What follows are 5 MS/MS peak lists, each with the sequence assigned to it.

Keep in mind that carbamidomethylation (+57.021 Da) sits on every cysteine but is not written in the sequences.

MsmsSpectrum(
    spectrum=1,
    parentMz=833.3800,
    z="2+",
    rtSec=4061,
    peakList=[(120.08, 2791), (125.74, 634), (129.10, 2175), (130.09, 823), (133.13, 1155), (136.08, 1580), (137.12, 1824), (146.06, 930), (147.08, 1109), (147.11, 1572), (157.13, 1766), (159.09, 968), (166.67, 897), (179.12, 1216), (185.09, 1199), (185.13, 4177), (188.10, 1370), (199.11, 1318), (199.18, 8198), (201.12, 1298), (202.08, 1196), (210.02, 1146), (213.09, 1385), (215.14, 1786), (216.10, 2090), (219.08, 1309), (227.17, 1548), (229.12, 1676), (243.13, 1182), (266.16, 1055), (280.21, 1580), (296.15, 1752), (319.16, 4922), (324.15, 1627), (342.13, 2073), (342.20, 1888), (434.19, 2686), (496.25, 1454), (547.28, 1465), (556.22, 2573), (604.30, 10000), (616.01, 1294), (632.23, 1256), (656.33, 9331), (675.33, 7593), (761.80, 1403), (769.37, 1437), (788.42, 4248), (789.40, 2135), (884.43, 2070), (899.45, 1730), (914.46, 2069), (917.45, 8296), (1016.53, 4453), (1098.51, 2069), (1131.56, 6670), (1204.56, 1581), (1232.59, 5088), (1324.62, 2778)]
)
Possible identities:
* MSNTTDVELAGLDGDK, 90%
Formula: C67H112N18O29S
Monoisotopic mass: 1664.7563 Da
Protein match: Protein transport protein Sec24C (SEC24C, P53992)
Location: 772-787
Organism: Homo sapiens
Measured neutral mass: 1664.745 Da
Interpreted peaks: 129.10 y1-H2O; 130.09 y1-NH3; 147.11 y1; 157.13 int(LA-CO); 185.13 int(LA); 188.10 int(NT-CO); 201.12 int(VE-CO); 202.08 int(SN); 215.14 int(EL-CO); 216.10 int(NT); 219.08 b2; 229.12 int(VE); 243.13 int(EL); 319.16 y3; 342.20 int(VEL); 434.19 y4; 547.28 y5; 604.30 y6; 675.33 y7; 788.42 y8; 899.45 y9-H2O; 1016.53 y10; 1131.56 y11; 1232.59 b12

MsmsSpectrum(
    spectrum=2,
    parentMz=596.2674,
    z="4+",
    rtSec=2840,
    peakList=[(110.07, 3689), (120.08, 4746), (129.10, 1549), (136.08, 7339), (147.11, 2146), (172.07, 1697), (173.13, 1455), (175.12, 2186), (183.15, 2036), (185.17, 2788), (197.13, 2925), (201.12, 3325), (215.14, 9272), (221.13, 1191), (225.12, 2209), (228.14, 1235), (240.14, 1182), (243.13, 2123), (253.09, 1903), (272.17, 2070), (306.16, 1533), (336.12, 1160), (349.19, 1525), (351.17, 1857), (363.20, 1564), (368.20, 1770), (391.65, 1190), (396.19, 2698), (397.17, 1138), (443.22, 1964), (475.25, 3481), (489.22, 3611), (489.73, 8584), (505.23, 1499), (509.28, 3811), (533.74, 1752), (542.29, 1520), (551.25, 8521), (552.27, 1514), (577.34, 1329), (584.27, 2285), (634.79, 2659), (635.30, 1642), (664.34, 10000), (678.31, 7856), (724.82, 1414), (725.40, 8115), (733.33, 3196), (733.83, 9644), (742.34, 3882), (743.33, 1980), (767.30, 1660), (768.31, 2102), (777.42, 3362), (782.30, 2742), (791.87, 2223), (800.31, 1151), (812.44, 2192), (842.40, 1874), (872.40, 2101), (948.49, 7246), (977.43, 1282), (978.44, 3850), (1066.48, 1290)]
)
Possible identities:
* YGDSEFTVQSTTGHCVHMRGL, 90%
Formula: C100H152N30O34S2
Monoisotopic mass: 2381.0529 Da
Protein match: Heterogeneous nuclear ribonucleoprotein F (HNRNPF, P52597)
Location: 276-296
Organism: Homo sapiens
Measured neutral mass: 2381.040 Da
Interpreted peaks: 110.07 imm(H); 120.08 imm(F); 136.08 imm(Y); 336.12 b3; 397.17 int(TTGH); 505.23 y8 2+; 533.74 y9 2+; 584.27 y10 2+; 634.79 y11 2+; 678.31 y12 2+; 733.33 y13-H2O 2+; 733.83 y13-NH3 2+; 742.34 y13 2+; 791.87 y14 2+; 800.31 b7; 842.40 y15 2+; 872.40 y7; 1066.48 y9

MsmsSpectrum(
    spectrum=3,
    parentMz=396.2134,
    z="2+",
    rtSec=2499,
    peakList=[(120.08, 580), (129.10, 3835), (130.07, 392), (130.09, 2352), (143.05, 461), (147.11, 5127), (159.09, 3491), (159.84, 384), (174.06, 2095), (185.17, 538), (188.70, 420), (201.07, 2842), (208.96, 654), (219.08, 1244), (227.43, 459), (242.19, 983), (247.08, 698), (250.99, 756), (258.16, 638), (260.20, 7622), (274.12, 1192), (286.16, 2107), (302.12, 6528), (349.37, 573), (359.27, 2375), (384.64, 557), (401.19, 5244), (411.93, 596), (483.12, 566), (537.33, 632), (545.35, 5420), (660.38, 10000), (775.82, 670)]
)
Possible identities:
* MDWVLK, 99%
Formula: C37H58N8O9S
Monoisotopic mass: 790.4047 Da
Measured neutral mass: 790.412 Da
Interpreted peaks: 129.10 y1-H2O; 130.09 y1-NH3; 147.11 y1; 159.09 imm(W); 219.08 a2; 242.19 y2-H2O; 247.08 b2; 258.16 int(WV-CO); 260.20 y2; 274.12 int(DW-CO); 286.16 int(WV); 302.12 int(DW); 359.27 y3; 401.19 int(DWV); 545.35 y4; 660.38 y5

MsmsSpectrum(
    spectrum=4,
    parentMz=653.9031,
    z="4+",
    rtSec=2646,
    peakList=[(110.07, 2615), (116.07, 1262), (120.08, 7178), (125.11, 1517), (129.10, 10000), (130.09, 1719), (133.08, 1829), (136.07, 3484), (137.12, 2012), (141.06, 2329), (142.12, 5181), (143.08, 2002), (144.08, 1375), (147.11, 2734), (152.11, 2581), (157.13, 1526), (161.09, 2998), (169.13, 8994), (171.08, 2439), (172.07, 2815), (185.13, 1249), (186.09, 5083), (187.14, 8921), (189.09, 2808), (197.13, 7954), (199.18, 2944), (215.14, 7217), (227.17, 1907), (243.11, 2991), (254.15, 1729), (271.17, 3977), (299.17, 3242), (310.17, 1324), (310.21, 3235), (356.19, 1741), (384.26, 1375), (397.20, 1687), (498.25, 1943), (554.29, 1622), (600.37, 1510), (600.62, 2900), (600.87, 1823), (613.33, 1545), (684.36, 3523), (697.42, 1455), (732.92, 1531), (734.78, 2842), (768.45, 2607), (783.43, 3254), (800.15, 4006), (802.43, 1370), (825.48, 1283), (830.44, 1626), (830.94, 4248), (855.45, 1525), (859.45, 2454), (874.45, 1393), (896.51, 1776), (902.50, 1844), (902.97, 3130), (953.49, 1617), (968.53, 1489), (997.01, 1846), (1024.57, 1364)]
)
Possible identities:
* LTPVLLAKQLAALKQQLVASHLEK, 90%
Formula: C120H210N32O32
Monoisotopic mass: 2611.5789 Da
Protein match: Dynactin subunit 2 (DCTN2, Q13561)
Location: 133-156
Organism: Homo sapiens
Measured neutral mass: 2611.583 Da
Interpreted peaks: 110.07 imm(H); 129.10 y1-H2O; 130.09 y1-NH3; 147.11 y1; 187.14 a2; 197.13 b2-H2O; 215.14 b2; 310.21 int(PVL); 384.26 int(AALK); 600.37 y22 4+; 600.62 y22 4+ 13C; 600.87 y22 4+ 13C2; 613.33 y5; 684.36 y6; 732.92 y13 2+; 734.78 y20 3+; 768.45 y14 2+; 783.43 y7; 800.15 y22 3+; 896.51 y8; 1024.57 y9

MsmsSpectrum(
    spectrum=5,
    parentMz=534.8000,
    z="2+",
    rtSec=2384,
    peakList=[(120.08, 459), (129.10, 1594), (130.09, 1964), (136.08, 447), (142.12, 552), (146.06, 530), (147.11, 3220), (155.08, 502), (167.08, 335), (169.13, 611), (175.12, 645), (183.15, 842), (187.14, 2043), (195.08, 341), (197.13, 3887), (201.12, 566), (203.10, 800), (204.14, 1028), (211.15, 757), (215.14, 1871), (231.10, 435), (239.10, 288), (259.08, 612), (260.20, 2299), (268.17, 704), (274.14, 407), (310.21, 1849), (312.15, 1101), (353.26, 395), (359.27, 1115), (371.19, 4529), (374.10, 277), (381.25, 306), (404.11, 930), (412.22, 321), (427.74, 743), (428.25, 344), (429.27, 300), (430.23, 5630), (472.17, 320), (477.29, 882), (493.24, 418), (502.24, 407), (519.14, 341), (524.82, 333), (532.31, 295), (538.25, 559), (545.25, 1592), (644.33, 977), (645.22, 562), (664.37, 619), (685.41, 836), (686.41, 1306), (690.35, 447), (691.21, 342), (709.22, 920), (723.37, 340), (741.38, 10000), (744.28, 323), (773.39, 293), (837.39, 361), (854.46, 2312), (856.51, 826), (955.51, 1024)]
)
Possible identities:
* ITLPVDPEGK, 90%
Formula: C48H81N11O16
Monoisotopic mass: 1067.5863 Da
Protein match: Heterogeneous nuclear ribonucleoprotein F (HNRNPF, P52597)
Location: 141-150
Organism: Homo sapiens
Measured neutral mass: 1067.585 Da
Interpreted peaks: 129.10 y1-H2O; 130.09 y1-NH3; 147.11 y1; 183.15 int(LP-CO); 187.14 a2; 197.13 b2-H2O; 204.14 y2; 211.15 int(LP); 215.14 b2; 310.21 b3-H2O; 312.15 int(PVD); 371.19 y7 2+; 412.22 y4-H2O; 427.74 y8 2+; 430.23 y4; 538.25 int(PVDPE); 644.33 y6; 723.37 y7-H2O; 741.38 y7; 854.46 y8; 955.51 y9

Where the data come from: The material is from Homo sapiens. The spectra were recorded with HCD fragmentation.